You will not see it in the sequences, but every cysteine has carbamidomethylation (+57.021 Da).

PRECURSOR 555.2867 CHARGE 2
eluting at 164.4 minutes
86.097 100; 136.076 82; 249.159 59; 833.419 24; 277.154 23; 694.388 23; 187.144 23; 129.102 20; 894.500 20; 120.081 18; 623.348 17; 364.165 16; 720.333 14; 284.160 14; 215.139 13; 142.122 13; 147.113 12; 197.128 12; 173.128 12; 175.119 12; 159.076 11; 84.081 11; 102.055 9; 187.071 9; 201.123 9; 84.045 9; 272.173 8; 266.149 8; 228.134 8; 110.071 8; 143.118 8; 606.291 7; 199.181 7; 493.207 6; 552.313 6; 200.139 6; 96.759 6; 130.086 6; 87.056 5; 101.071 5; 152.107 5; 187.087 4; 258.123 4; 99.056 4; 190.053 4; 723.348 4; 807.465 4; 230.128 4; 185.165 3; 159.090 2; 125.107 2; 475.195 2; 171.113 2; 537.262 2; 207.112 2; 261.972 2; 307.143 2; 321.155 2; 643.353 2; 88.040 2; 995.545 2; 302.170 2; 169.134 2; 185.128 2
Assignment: YLLNLEGCK
How sure: confident
Alternatives: n/a
Mods: only the fixed ones
Molecular formula: C49H80N12O15S
Precursor error: +0.1 ppm
Share of listed intensity explained: 59%
Cleavages seen: 7 of 8
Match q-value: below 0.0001
Source protein: dynamin GTPase (TRIADDRAFT_53484, B3RPC4)
Neutral mass: 1108.559 Da
Assigned peaks: 86.097 is imm. L/I; 136.076 is imm. Y; 249.159 is a(2); 833.419 is y(7); 277.154 is b(2); 129.102 is y(1)-H2O; 364.165 is y(3); 720.333 is y(6); 147.113 is y(1); 159.076 is internal EG-CO; 84.081 is imm. K-NH3; 102.055 is imm. E; 187.071 is internal EG; 84.045 is imm. E-H2O; 228.134 is internal LN; 606.291 is y(5); 493.207 is y(4); 200.139 is internal LN-CO; 130.086 is y(1)-NH3; 87.056 is imm. N; 475.195 is y(4)-H2O; 307.143 is y(2)
Likely interfering peptide: LTSLAATIYR (2+), giving 175.119 is y(1); 215.139 is b(2); 302.170 is b(3); 552.313 is y(4); 623.348 is y(5); 694.388 is y(6); 894.500 is y(8); 995.545 is y(9)

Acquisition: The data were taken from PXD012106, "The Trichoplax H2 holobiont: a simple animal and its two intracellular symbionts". Sample organism: Trichoplax sp. H2. Recorded for this sample: material: whole animals. Proteolysis: trypsin. MS/MS on Q Exactive, fragmentation by HCD.